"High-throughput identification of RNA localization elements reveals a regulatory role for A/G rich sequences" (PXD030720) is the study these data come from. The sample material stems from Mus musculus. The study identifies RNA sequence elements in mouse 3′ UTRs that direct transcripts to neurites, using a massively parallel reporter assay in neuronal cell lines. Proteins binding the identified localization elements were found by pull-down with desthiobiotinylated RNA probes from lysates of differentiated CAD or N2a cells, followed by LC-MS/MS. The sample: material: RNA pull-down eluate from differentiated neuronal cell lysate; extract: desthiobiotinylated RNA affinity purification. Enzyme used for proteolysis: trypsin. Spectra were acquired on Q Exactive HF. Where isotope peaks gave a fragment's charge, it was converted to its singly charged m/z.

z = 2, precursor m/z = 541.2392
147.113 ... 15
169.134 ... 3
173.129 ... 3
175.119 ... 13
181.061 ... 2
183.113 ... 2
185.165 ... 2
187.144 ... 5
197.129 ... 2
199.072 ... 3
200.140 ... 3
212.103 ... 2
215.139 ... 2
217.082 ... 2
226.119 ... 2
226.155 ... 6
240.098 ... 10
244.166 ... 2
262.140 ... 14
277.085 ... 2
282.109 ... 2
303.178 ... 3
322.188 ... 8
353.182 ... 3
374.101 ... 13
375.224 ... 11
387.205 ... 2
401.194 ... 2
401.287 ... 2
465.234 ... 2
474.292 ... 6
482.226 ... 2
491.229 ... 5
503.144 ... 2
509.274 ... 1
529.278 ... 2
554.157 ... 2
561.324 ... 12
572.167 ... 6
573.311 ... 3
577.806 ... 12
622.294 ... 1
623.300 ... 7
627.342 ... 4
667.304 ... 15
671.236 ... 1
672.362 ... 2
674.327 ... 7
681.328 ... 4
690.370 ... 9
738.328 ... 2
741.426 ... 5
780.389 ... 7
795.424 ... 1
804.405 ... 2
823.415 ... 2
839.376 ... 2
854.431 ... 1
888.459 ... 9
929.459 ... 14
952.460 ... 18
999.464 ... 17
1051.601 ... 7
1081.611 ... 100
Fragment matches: 147.113 (y1+ +K); 262.140 (y2+ +D); 375.224 (y3+ +L); 474.292 (y4+ +V); 561.324 (y5+ +S); 690.370 (y6+ +E); 672.362 (y6-H2O+); 374.101 (b3-H2O+); 503.144 (b4-H2O+); 217.082 (a2+)
Shortlist:
1. EDM(ox)ESVLDK (99%)
Mods: oxidation on M3
Precursor error: -0.6 ppm
Backbone bonds with an ion: 6 of 8
Protein match: Signal recognition particle receptor subunit alpha (Srpra, Q9DBG7)
Species: Mus musculus
Measured neutral mass: 1080.464 Da
Order not fixed by the main ion series: E1-M3